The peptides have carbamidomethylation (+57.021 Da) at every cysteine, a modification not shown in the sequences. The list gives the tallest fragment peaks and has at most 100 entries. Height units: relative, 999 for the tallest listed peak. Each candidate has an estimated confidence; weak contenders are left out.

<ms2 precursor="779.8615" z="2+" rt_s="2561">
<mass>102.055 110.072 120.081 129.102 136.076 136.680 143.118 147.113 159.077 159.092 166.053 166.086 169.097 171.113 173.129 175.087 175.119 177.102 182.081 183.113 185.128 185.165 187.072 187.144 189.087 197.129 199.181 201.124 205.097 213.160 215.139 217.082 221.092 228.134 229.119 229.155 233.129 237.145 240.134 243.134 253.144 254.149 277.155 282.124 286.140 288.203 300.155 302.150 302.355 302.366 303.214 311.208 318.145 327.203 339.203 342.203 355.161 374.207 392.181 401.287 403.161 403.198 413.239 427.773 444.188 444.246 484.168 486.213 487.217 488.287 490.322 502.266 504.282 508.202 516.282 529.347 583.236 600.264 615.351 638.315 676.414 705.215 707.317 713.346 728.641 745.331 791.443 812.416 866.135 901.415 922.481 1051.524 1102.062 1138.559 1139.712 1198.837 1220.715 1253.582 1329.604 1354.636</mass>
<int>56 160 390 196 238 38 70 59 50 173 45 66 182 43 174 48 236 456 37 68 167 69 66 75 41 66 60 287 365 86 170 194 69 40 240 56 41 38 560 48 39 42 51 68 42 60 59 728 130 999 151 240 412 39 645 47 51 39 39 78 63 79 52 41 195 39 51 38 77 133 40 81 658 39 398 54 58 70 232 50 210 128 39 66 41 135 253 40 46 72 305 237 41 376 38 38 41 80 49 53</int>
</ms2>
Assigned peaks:
| m/z | ion |
|---|---|
| 102.055 | immonium E |
| 120.081 | immonium F |
| 175.119 | y1 |
| 177.102 | a2 |
| 205.097 | b2 |
| 288.203 | y2 |
| 401.287 | y3 |
| 403.161 | b4-H2O |
| 508.202 | b5 |
| 529.347 | y4 |
| 676.414 | y5 |
| 791.443 | y6 |
| 922.481 | y7 |
| 1051.524 | y8 |
| 1138.559 | y9 |
| 1253.582 | y10 |
| 1354.636 | y11 |
Rank 1: GFTDSEMDFQLIR
Estimated confidence: 99%
Alternative assignments: none
PTMs: none; Chemical formula: C68H103N17O23S; Theoretical neutral mass: 1557.7133 Da; Error: -3.1 ppm; Explained intensity: 23%; Bond coverage: 11 of 12; Precursor neutral mass: 1557.708 Da; Stretches of unproven order: G1-F2

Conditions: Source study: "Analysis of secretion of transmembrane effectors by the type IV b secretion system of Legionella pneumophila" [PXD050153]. Derived from Legionella pneumophila. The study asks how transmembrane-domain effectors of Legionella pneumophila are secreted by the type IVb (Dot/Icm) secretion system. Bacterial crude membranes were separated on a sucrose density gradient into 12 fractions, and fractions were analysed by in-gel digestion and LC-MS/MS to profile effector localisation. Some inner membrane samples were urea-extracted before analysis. Proteolysis was carried out with trypsin. Acquisition details: instrument Q Exactive, fragmentation HCD.